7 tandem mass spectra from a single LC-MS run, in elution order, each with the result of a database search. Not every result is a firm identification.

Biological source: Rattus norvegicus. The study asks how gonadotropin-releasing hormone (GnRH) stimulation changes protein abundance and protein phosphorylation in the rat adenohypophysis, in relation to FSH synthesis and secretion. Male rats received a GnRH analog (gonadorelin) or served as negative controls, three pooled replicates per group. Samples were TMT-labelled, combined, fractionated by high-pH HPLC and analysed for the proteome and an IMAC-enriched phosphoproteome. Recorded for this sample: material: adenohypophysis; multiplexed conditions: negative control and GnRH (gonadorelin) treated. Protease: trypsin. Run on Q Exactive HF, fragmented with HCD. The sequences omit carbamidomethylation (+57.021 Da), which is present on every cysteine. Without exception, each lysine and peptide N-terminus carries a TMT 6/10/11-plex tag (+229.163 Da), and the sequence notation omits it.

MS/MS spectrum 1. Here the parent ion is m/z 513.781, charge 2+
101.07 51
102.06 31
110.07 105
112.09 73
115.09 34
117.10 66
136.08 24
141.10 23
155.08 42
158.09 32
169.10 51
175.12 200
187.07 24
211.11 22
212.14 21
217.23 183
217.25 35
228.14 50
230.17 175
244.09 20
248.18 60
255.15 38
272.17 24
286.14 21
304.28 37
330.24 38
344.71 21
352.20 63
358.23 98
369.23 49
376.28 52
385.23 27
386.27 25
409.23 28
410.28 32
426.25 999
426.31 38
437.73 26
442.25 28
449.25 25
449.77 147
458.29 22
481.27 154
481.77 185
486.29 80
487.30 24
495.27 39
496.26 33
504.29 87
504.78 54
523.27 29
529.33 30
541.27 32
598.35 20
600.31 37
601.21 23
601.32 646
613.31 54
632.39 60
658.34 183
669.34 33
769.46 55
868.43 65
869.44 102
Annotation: -
Sequence: unassigned
Neutral mass: 1025.547 Da

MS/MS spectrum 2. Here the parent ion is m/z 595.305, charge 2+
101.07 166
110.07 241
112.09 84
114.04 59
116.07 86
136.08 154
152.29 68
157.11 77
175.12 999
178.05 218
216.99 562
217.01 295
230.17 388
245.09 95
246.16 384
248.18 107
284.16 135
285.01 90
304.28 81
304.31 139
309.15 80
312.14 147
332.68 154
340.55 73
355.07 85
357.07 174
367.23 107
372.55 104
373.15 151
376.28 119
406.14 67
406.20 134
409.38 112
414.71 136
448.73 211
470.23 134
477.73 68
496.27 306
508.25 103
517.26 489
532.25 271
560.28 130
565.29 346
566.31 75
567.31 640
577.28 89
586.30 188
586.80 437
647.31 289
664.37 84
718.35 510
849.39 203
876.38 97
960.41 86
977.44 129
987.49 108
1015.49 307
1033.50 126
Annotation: -
Sequence: unassigned
Neutral mass: 1188.595 Da

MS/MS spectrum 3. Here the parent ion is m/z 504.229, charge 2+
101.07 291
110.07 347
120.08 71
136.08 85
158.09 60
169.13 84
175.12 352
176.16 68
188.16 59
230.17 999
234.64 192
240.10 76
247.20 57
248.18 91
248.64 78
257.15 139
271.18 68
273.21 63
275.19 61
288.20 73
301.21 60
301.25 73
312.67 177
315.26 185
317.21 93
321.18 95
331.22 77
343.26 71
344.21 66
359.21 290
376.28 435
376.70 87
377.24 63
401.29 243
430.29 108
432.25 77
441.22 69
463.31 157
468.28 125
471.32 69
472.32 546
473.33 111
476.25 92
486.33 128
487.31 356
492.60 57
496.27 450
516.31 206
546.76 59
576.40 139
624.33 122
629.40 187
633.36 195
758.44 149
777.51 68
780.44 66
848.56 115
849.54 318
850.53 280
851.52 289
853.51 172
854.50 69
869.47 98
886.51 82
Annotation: -
Sequence: none found
Neutral mass: 1006.443 Da
Several fragments fit a peptide of similar m/z: EHQQELDILR, charge 3, m/z 503.95; its peaks: y1+ 175.12, y2+ 288.20, y3+ 401.29, b2+ 496.27, y4+ 516.31, b3+ 624.33, y5+ 629.40, y6+ 758.44

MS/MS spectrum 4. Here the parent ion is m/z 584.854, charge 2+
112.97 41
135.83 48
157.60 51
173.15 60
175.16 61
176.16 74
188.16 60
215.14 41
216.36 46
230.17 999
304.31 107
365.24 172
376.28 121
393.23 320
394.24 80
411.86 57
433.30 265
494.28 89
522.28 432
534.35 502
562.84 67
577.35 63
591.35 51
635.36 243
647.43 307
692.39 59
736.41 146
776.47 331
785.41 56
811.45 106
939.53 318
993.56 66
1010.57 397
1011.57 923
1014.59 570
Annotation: -
Sequence: unassigned
Neutral mass: 1167.693 Da

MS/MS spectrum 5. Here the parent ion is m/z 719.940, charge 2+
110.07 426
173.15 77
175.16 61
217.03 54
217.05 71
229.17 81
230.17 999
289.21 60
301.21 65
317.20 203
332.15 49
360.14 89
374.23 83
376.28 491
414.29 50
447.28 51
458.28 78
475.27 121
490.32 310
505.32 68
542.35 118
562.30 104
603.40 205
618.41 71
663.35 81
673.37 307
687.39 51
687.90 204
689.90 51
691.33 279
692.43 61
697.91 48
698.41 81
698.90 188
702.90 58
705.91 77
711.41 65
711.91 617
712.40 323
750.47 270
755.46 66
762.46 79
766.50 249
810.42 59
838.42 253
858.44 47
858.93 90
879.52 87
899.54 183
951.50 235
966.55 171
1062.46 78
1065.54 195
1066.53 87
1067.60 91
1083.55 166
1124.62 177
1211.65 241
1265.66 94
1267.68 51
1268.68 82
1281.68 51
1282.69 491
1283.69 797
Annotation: -
Sequence: no reliable match
Neutral mass: 1437.865 Da
Several fragments fit a peptide of similar m/z: SGTSEFLNK, charge 2, m/z 720.91; its peaks: b2+ 374.23, y1+ 376.28, b3+ 475.27, y2+ 490.32, b4+ 562.30, y3+ 603.40, y4+ 750.47, b6+ 838.42, y5+ 879.52, b7+ 951.50, y6+ 966.55, b8+ 1065.54, y7+ 1067.60, y8+ 1124.62

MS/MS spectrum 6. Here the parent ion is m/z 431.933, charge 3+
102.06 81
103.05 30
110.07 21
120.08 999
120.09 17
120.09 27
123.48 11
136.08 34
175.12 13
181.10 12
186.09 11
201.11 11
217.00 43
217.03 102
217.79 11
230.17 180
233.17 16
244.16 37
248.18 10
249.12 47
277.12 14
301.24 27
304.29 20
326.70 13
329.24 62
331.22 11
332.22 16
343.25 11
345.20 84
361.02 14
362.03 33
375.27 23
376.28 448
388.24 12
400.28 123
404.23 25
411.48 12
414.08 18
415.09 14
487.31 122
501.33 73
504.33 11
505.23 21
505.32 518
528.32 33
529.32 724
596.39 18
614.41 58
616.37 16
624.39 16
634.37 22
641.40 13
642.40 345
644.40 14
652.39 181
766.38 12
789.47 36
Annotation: [(376.28, "y1+"), (505.32, "y2+"), (652.39, "y3+"), (326.70, "y3++"), (329.24, "b1+"), (400.28, "b2+"), (529.32, "b3+"), (642.40, "b4+"), (789.47, "b5+"), (487.31, "y2-H2O+"), (244.16, "y2-H2O++"), (624.39, "b4-H2O+"), (301.24, "a1+"), (501.33, "a3+"), (614.41, "a4+"), (249.12, "internal-FE-CO"), (277.12, "internal-FE"), (102.06, "imm(E)"), (120.08, "imm(F)"), (230.17, "intact tag")]
Sequence: VAELFEK
Match probability: 0.85
Other candidates: something unlisted 0.15
Molecular formula: C55[13C]8H102N10[15N]2O16; Backbone bonds with an ion: 6 of 6; Neutral mass: 1292.777 Da; Order not shown by the fragments: none

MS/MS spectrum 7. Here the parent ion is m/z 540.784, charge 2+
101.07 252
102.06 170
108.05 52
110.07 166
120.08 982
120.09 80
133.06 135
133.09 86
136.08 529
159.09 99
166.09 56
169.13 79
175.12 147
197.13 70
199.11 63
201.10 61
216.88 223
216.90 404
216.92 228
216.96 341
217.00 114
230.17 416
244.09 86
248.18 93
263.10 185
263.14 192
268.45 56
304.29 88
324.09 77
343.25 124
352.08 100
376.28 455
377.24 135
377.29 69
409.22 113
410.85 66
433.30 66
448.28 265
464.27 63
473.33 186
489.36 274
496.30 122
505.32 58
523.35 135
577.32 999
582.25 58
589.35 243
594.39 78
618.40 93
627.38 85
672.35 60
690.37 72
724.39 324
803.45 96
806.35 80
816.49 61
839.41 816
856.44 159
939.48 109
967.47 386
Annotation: -
Sequence: none found
Neutral mass: 1079.553 Da